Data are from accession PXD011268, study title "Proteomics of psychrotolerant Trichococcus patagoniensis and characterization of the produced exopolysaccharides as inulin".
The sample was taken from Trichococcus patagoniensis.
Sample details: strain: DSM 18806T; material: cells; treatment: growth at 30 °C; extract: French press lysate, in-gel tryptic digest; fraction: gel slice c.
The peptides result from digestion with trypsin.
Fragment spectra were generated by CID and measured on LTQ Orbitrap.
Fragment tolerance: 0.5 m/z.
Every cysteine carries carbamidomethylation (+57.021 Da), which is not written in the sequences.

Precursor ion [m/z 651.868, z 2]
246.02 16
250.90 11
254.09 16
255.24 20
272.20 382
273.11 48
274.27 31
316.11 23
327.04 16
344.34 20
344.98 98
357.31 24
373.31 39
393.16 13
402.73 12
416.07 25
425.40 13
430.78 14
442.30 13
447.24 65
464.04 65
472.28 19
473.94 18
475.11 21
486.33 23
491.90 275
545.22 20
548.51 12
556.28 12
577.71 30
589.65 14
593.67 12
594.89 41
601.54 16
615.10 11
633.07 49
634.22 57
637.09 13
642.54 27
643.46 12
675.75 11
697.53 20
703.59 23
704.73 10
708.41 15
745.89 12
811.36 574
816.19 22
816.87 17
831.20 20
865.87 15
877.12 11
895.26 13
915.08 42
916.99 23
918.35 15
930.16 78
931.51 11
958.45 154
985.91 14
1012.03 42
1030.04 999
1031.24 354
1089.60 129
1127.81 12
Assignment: VNMFPLEVVVR
Assignment confidence: 99%
Mods: none
Molecular formula: C60H99N15O15S
Monoisotopic mass: 1301.7166 Da
Share of listed intensity explained: 32%
Bonds covered: 4 of 10
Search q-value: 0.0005
From protein: Phosphoribosylaminoimidazole-succinocarboxamide synthase (purC, A0A2T5IIL1)
Annotation:
344.98 → b3
373.31 → y3
464.04 → a4
475.11 → b4-NH3
491.90 → b4
545.22 → y9++
811.36 → y7
958.45 → y8
1089.60 → y9